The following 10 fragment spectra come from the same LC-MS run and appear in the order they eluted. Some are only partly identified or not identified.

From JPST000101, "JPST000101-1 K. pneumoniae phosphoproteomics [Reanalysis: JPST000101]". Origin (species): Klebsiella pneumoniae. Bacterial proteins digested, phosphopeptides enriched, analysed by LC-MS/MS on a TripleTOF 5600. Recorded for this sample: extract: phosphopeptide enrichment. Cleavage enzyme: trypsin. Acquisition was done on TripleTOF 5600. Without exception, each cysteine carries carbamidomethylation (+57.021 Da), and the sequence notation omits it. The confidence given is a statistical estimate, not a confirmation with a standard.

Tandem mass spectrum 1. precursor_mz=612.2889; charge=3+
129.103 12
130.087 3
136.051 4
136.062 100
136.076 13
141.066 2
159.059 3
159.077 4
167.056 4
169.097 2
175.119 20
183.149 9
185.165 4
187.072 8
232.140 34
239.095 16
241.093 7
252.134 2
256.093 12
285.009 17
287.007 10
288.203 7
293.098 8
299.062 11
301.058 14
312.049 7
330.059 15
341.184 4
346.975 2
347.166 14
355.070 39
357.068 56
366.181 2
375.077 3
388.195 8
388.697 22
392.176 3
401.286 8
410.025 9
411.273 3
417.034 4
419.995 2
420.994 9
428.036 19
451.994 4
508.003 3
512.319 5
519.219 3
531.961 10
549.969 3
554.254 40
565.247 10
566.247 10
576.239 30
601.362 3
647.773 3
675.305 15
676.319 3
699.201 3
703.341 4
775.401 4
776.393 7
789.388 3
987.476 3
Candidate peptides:
* GESAPATAYGAAIVGGDN[Deamidated]GR (confidence 0.75)
* something else (confidence 0.25)
What each peak is:
immonium Y 136.076
a_2 159.077
y_1 175.119
b_2 187.072
y_2 232.140
b_3-H2O 256.093
internal-APAT 341.184
y_3 347.166
y_5 519.219
y_6 576.239
y_7 675.305
y_11 987.476

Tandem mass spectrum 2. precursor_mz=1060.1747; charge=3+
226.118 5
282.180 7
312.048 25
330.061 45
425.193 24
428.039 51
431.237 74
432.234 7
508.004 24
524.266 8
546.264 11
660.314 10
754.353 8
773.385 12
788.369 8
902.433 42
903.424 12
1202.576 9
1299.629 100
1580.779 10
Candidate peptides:
* TWHVTYGGYTSDTQPALPSNVELNN[Deamidated]GAQR at M+1 (confidence 0.75)
* something else (confidence 0.25)
What each peak is:
internal-QP 226.118
internal-PAL 282.180
b_3 425.193
y_4 431.237
b_4 524.266
y_5 546.264
y_6 660.314
y_7 773.385
b_6 788.369
b_8 902.433
y_11 1202.576
y_12 1299.629
y_15 1580.779

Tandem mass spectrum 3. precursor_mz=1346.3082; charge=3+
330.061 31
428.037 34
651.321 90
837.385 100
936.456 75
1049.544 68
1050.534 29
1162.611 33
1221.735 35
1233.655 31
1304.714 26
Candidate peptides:
* LVAEAACAEGETIHNM[Oxidation]PGGVDSDQVYAALLVADQYGQR at M+2 (confidence 0.55)
* something else (confidence 0.45)
What each peak is:
y_5 651.321
y_7 837.385
y_8 936.456
y_9 1049.544
y_10 1162.611
y_11 1233.655
y_12 1304.714

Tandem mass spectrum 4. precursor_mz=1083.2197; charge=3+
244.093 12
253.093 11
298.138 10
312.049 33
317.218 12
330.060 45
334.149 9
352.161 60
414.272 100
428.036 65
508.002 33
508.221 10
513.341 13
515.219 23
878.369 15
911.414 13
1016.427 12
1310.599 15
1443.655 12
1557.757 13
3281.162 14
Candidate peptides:
* DVHYYAEHITVDIGHADGWLNNVIVPIGK at M+2 (confidence 0.85)
* something else (confidence 0.15)
What each peak is:
internal-ADG 244.093
y_3 317.218
b_3-H2O 334.149
b_3 352.161
y_4 414.272
b_8++ 508.221
y_5 513.341
b_4 515.219
b_7 878.369
b_23++ 1310.599
b_12 1443.655

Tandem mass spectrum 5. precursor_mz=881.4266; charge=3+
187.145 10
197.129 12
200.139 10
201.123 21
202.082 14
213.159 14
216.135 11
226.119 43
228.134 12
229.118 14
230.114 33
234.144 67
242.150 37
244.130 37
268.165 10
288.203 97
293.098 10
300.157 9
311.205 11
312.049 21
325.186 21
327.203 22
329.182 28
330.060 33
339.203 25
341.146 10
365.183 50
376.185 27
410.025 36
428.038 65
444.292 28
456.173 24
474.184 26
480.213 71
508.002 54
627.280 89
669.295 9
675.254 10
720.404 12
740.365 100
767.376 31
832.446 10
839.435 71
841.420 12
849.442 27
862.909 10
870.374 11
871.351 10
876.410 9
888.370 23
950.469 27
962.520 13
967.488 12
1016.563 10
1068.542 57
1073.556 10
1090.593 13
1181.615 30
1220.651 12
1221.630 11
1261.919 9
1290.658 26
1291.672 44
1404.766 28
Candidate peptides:
* DSN[Deamidated]GVNSNVTSGSLQLTQVLFDMSK (confidence 0.90)
What each peak is:
internal-QV-CO 200.139
internal-VT 201.123
internal-NS 202.082
internal-VL 213.159
y_2-H2O 216.135
internal-QV 228.134
internal-TQ 230.114
y_2 234.144
internal-LQ 242.150
internal-SLQ 329.182
y_3 365.183
internal-LFD 376.185
b_5-H2O 456.173
b_5 474.184
y_4 480.213
y_5 627.280
b_7 675.254
y_6 740.365
y_7 839.435
b_9-NH3 871.351
b_9 888.370
y_8-NH3 950.469
y_8 967.488
y_9 1068.542
y_10 1181.615
y_11-H2O 1291.672
y_12-H2O 1404.766

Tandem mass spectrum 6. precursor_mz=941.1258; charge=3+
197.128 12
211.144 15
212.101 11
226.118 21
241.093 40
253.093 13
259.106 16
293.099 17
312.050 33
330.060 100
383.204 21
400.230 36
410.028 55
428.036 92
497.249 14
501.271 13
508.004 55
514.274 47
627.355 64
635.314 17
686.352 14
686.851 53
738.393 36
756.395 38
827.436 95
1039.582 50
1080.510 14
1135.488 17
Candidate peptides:
* NGSYPS[Phospho]GHTSIGWATALVLAEINPQR at M+2 (confidence 0.30)
* NGSYPSGHTS[Phospho]IGWATALVLAEINPQR at M+2 (confidence 0.20)
* NGSYPSGHTSIGWAT[Phospho]ALVLAEINPQR at M+2 (confidence 0.20)
* NGSYPSGHT[Phospho]SIGWATALVLAEINPQR at M+2 (confidence 0.10)
* something else (confidence 0.20)
The doubt is over which residue is modified.
What each peak is for the leading candidate:
internal-NP 212.101
internal-PQ 226.118
b_3-H2O 241.093
b_3 259.106
y_3-NH3 383.204
y_3 400.230
y_4-NH3 497.249
y_4 514.274
y_5 627.355
y_6-H2O 738.393
y_6 756.395
y_7 827.436
y_9 1039.582

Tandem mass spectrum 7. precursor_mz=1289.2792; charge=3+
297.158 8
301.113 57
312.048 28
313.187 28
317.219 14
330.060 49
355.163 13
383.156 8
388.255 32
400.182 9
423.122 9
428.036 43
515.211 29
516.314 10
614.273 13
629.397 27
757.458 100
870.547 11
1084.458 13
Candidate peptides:
* NDAVDVVSNWMTSGEDIQAIASNNDEM[Oxidation]AIGALQALGK at M+2 (confidence 0.45)
* NDAVDVVSNWM[Oxidation]TSGEDIQAIASNNDEMAIGALQALGK at M+2 (confidence 0.35)
* something else (confidence 0.20)
The doubt is over which residue is modified.
What each peak is for the leading candidate:
b_3 301.113
internal-IQA 313.187
y_3 317.219
b_4-NH3 383.156
y_4 388.255
b_4 400.182
b_5 515.211
y_5 516.314
b_6 614.273
y_6 629.397
y_8 757.458
y_9 870.547

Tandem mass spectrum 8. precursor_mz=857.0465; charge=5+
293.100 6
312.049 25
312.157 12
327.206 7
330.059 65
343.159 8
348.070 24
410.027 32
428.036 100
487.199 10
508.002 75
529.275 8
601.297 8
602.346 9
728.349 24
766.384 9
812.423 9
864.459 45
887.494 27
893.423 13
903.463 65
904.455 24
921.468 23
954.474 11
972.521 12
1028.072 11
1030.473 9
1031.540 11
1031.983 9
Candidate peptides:
* GDVSQQLQQVQNFIGQGVDAIIVNPVDTNAVKPIMDQATK at M+2 (confidence 0.30)
* GDVSQQLQQVQN[Deamidated]FIGQGVDAIIVNPVDTNAVKPIMDQATK at M+1 (confidence 0.15)
* something else (confidence 0.55)
The extra dalton could be deamidation or an isotope peak.
What each peak is for the leading candidate:
internal-GVDA 343.159
b_7 728.349
y_14++ 766.384
y_16++ 864.459
y_8 903.463
y_17++ 921.468
y_9 1031.540

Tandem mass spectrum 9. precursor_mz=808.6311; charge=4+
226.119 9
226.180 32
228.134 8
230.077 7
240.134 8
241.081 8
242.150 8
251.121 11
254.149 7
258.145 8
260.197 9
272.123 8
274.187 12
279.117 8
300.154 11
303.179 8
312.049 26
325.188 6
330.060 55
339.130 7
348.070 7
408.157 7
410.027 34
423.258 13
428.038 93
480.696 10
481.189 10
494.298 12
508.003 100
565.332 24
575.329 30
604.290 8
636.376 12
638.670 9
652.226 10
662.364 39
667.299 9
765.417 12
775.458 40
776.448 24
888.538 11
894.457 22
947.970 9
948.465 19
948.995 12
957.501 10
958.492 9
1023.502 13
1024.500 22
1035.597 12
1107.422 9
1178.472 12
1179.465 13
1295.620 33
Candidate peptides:
* MFEEDPQTEAIVMIGEIGGSAEEEAAAYIK at M+3 (confidence 0.90)
What each peak is:
internal-IGG 228.134
a_2 251.121
y_2 260.197
internal-EAA 272.123
b_2 279.117
internal-IGE 300.154
b_3 408.157
y_3 423.258
y_4 494.298
y_5 565.332
y_6 636.376
b_5 652.226
y_7 765.417
y_8 894.457
y_9 1023.502
y_9 isotope 1024.500
b_9 1107.422
b_10 1178.472
b_10 isotope 1179.465
y_13 1295.620

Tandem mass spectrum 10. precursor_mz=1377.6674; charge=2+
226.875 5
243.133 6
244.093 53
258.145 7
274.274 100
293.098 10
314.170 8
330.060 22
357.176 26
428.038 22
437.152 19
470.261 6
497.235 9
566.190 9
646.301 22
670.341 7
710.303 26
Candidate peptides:
* DQIIEAVSAMSVMDVVELISAM[Oxidation]EEK at M+1 (confidence 0.55)
* something else (confidence 0.45)
What each peak is:
b_2 244.093
y_2-H2O 258.145
internal-IEA 314.170
b_3 357.176
b_4 470.261
y_6-CH4SO 646.301
b_6 670.341
y_6 710.303